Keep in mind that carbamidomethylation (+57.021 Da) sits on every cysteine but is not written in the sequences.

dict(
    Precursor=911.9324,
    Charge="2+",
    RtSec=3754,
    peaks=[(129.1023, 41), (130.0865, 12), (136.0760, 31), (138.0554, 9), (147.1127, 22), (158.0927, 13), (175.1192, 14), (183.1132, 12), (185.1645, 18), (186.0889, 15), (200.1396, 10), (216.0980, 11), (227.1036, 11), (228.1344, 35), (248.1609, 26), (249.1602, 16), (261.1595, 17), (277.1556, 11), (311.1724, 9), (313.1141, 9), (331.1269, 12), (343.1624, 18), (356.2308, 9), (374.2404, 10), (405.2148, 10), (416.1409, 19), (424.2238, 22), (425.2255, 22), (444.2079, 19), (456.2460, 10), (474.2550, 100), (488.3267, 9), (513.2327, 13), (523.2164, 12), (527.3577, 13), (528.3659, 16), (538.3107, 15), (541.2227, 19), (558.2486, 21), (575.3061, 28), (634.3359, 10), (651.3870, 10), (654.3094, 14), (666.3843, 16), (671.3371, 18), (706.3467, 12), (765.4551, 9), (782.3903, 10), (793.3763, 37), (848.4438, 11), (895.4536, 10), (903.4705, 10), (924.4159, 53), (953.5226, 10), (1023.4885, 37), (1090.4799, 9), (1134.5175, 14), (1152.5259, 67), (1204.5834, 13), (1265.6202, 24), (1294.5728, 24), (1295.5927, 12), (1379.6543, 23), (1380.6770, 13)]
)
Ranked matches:
1. LNDTNIEVMSMTPETK, 0.99
Elemental formula: C75H127N19O29S2
Theoretical neutral mass: 1821.8489 Da
Precursor mass error: +0.8 ppm
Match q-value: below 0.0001
Assignments:
129.1023: y1-18
130.0865: y1-17
147.1127: y1
200.1396: a2
216.0980: internal-TN
227.1036: internal-PE
228.1344: b2
248.1609: y2
313.1141: internal-NDT-18
331.1269: internal-NDT
343.1624: b3
444.2079: b4
456.2460: y4-18
474.2550: y4
541.2227: b5-17
558.2486: b5
575.3061: y5
654.3094: b6-17
671.3371: b6
706.3467: y6
793.3763: y7
924.4159: y8
1023.4885: y9
1134.5175: y10-18
1152.5259: y10
1265.6202: y11
1379.6543: y12

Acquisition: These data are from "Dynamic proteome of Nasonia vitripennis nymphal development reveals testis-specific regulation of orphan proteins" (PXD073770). The sample was taken from Nasonia vitripennis. The peptides result from digestion with trypsin. Acquired on Q Exactive HF.